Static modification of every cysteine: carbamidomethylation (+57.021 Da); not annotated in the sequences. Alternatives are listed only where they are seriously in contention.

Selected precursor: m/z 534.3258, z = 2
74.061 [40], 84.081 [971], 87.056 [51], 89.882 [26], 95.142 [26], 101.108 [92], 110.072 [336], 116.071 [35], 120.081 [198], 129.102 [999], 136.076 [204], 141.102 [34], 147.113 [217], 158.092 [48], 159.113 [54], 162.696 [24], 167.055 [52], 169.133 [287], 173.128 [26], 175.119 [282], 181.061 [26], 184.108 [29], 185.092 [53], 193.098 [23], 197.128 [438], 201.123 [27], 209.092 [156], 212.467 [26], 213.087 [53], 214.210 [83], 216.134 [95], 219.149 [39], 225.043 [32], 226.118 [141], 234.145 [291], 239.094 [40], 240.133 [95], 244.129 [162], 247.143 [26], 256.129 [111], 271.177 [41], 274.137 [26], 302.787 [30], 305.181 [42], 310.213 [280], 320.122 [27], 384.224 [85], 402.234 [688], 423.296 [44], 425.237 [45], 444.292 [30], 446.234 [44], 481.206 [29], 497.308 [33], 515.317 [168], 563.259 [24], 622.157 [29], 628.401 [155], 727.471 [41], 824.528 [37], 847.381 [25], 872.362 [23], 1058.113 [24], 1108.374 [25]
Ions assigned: y1 147.113, y2 234.145, y3 305.181, y4 402.234, y5 515.317, y6 628.401, y7 727.471, y8 824.528, b2 244.129, y1-H2O 129.102, y4-H2O 384.224, y5-H2O 497.308, b2-H2O 226.118, a1 101.108, a2 216.134, internal PAS 256.129, internal PVI 310.213, internal PVIL 423.296, internal DPVI 425.237, imm K-NH3 84.081
Sequence: KDPVILPASK, 0.99
Calculated monoisotopic mass: 1066.6386 Da
Precursor mass error: -1.5 ppm
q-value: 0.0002
Residues whose order the peaks leave open: K1-D2

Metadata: Sample source (organism): Saccharomyces cerevisiae. Baker's yeast strains (wild type, RPN4 deletion, and reduced-proteasome PRE1 promoter mutant) were exposed briefly to ethanol. The proteomes were compared to see how the ubiquitin-proteasome system and Rpn4 shape the ethanol stress response. Sample details: medium: YPD. Cleavage enzyme: trypsin. Which instrument? Q Exactive HF.